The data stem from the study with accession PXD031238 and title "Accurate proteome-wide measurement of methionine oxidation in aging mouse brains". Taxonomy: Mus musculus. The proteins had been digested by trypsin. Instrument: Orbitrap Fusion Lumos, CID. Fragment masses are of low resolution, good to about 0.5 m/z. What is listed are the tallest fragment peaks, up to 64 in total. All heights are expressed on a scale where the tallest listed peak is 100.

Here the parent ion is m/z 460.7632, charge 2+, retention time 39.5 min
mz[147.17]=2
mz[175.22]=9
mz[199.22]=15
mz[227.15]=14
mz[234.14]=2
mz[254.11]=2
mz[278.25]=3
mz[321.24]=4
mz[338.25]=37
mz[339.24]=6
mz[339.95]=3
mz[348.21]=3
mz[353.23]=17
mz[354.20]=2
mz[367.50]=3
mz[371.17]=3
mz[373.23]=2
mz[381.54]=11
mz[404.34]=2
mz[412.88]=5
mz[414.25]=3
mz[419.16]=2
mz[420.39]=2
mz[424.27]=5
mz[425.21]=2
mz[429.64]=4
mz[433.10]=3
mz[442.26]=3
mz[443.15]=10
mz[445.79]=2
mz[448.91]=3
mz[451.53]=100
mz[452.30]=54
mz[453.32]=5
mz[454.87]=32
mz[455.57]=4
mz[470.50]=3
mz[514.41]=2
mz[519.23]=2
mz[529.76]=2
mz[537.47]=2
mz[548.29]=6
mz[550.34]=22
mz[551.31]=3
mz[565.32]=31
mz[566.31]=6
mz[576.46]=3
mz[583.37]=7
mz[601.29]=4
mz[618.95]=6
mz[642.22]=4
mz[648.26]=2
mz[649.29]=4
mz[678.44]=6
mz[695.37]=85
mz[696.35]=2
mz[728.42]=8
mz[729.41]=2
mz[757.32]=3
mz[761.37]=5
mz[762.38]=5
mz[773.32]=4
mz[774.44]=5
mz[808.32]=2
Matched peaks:
175.22  y1
321.24  y2-NH3
338.25  y2
353.23  b3-H2O
371.17  b3
451.53  prec-H2O^2
550.34  y4
551.31  y4 M+1
565.32  b5-H2O
583.37  b5
678.44  y5
728.42  b6-H2O
Leading candidate: ELQVLYR 0.99
PTMs: none
Monoisotopic mass: 919.5127 Da
Error: -0.9 ppm
Explained intensity: 40%
Cleavages seen: 4 of 6
Neutral mass: 919.512 Da